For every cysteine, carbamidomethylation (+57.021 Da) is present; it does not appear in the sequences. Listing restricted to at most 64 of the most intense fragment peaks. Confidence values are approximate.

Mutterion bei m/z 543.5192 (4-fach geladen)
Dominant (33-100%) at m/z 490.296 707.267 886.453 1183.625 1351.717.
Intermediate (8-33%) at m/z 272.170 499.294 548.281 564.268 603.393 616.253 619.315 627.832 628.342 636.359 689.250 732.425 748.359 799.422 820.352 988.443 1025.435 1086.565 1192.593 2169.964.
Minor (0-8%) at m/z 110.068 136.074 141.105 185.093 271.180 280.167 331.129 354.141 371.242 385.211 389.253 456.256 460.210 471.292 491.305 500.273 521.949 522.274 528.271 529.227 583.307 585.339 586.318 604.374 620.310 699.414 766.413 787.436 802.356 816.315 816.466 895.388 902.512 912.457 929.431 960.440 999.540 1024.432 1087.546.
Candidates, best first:
1. SKEDSCLPAPSISYHQVPR [0.99]
Calculated monoisotopic mass: 2170.0477 Da | Error: -0.0 ppm
Annotation:
mz,ion
136.074,imm Y
185.093,PS internal
272.170,y2
354.141,b6^2
371.242,y3
385.211,PSIS internal
460.210,b4
499.294,y4
500.273,y8^2
529.227,b5-H2O
583.307,y10-H2O^2
619.315,y11-NH3^2
627.832,y11^2
636.359,y5
689.250,b6-H2O
707.267,b6
799.422,y6
820.352,b7
886.453,y7
988.443,b9
999.540,y8
1086.565,y9
1183.625,y10
1351.717,y12

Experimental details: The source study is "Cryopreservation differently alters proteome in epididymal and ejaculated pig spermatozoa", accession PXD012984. Species sampled: Sus scrofa domesticus. Experimental condition: material: spermatozoa. For digestion, trypsin was used. Instrument used: TripleTOF 5600.